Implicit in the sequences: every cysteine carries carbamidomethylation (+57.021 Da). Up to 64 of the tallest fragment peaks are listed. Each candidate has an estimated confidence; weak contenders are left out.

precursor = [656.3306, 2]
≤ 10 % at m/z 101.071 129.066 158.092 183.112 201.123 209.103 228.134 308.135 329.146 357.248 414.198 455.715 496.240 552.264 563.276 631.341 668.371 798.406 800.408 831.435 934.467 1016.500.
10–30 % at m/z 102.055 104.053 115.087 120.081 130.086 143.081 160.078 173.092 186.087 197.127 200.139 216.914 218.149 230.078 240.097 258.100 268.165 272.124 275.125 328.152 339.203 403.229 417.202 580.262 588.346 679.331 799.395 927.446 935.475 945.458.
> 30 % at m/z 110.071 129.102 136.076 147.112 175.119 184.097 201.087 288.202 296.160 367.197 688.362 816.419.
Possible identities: {"[Gln->pyro-Glu]-QLAAEQGK[Succinyl]DIR": "99%"}
Mods: cyclisation to pyroglutamate on the N-terminus and succinylation on K8
Elemental formula: C55H90N16O21
Monoisotopic mass: 1310.6466 Da
Precursor error: +0.0 ppm
Bond coverage: 8 of 10
Protein: Electron transfer flavoprotein-ubiquinone oxidoreductase, mitochondrial (Etfdh, Q921G7)
Protein's organism: Mus musculus
Residues whose order the peaks leave open: Q1-A3
Ion assignments:
175.119 → y1
288.202 → y2
403.229 → y3
631.341 → y4
688.362 → y5
816.419 → y6
945.458 → y7
1016.500 → y8
296.160 → b3
367.197 → b4
496.240 → b5
158.092 → y1-NH3
798.406 → y6-H2O
799.395 → y6-NH3
927.446 → y7-H2O
197.127 → a2
268.165 → a3
339.203 → a4
115.087 → int(AA-CO)
143.081 → int(AA)
173.092 → int(AE-CO)
186.087 → int(QG)
201.087 → int(AE)
272.124 → int(AAE)
329.146 → int(AEQ)
414.198 → int(QGK[Succinyl])
101.071 → immonium Q
102.055 → immonium E

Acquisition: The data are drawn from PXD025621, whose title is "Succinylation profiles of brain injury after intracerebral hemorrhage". The sample material stems from Mus musculus. Recorded for this sample: strain: C57BL/6; material: brain tissue; treatment: sham (saline injection); time: 3 days after surgery; extract: succinyllysine-enriched peptides. Proteins were digested with trypsin. Mass spectrometer Q Exactive HF, fragmentation HCD.